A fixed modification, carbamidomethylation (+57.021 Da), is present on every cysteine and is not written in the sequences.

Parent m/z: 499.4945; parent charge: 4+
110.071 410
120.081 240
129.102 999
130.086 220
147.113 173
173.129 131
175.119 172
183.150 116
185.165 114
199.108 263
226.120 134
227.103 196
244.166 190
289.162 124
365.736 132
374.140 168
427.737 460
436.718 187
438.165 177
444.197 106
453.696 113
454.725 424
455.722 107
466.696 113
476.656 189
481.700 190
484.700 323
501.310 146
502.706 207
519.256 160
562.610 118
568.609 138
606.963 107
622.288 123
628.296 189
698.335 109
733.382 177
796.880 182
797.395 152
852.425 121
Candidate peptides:
1) LPEM[+15.9949]LKM[+31.9898]FEDRLCHK	35%
Observed mass: 1993.949 Da
Interpreted peaks: Imm-H = 110.071 | Imm-F = 120.081 | y1-H2O = 129.102 | y1-NH3 = 130.086 | y1 = 147.113 | a2 = 183.150 | y3 = 444.197 | y10++ = 698.335

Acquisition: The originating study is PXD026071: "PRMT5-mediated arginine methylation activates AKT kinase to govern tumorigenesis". The specimen is from Homo sapiens. Conditions of this sample: strain: HEK293T; material: cells; genotype: HA-AKT1 overexpression; time: 48 h post transfection; extract: HA immunoprecipitation, AKT1 gel band. The protease used was trypsin. The fragmentation method was HCD, and the measurements were made on Orbitrap Fusion Lumos.